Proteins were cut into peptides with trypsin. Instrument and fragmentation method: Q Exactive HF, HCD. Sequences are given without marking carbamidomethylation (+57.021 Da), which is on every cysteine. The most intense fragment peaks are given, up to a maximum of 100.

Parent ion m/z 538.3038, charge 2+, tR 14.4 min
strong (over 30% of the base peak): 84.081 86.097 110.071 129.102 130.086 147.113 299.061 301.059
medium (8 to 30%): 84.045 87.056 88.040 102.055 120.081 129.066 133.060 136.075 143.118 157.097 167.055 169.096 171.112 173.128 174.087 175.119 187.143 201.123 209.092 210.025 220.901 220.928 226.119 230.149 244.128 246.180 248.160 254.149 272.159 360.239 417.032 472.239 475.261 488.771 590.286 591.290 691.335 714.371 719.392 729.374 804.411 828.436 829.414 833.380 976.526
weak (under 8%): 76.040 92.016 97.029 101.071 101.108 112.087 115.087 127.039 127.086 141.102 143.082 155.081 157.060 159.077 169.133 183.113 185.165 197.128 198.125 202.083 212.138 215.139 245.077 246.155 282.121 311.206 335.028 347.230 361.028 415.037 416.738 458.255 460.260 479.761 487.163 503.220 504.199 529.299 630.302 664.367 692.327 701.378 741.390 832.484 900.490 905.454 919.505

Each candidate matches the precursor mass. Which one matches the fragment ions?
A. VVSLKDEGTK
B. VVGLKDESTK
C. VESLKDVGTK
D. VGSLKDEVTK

D
Match counts for b and y ions: 5 for A, 5 for B, 5 for C and 15 for D.

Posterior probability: 0.99
Peak assignments: 84.05 E-18 immonium; 84.08 K-17 immonium; 86.10 L/I immonium; 88.04 D immonium; 101.11 K immonium; 102.06 E immonium; 129.10 a(2); 130.09 y(1)-17; 147.11 y(1); 157.10 b(2); 226.12 b(3)-18; 230.15 y(2)-18; 244.13 b(3); 248.16 y(2); 347.23 y(3); 416.74 y(7)^2; 458.26 y(4)-18; 460.26 y(8)^2; 472.24 internal-KDEV; 479.76 y(9)-18^2; 488.77 y(9)^2; 529.30 precursor-18^2; 591.29 y(5); 701.38 y(6)-18; 719.39 y(6); 729.37 b(7); 828.44 b(8); 832.48 y(7); 919.51 y(8); 976.53 y(9)